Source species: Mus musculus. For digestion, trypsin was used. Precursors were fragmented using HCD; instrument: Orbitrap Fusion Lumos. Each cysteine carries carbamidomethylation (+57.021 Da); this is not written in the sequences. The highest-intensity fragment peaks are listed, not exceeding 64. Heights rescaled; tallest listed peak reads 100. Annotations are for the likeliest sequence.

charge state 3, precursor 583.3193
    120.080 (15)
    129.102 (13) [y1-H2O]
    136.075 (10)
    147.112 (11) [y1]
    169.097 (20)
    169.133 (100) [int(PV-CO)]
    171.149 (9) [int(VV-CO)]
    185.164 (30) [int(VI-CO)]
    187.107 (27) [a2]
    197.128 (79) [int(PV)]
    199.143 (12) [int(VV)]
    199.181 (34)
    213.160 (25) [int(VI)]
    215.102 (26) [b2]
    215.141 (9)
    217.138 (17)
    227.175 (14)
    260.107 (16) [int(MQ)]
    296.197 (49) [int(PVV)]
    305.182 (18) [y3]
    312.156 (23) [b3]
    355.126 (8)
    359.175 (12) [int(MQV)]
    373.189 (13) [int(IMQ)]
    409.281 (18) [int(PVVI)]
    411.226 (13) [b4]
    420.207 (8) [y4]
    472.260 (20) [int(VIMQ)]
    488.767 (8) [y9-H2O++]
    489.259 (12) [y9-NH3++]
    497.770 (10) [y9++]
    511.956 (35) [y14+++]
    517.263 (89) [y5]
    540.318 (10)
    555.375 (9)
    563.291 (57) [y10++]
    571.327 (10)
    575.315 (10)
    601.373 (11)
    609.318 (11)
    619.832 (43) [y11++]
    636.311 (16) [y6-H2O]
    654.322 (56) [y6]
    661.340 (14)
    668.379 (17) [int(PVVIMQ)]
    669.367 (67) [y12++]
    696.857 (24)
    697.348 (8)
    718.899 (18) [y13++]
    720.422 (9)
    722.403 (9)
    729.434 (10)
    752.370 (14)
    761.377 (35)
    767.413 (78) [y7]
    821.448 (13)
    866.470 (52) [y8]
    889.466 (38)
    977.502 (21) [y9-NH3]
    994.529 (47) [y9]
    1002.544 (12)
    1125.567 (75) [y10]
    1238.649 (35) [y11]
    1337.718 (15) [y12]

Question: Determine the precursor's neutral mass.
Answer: It comes to 1746.936 Da, via (m/z − 1.00728) × 3.

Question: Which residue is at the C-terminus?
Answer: It is lysine (K).

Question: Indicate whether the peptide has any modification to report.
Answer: The answer is no.

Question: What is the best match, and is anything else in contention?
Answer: VDPVVIMQVIHPDGTK
Estimated probability: 99%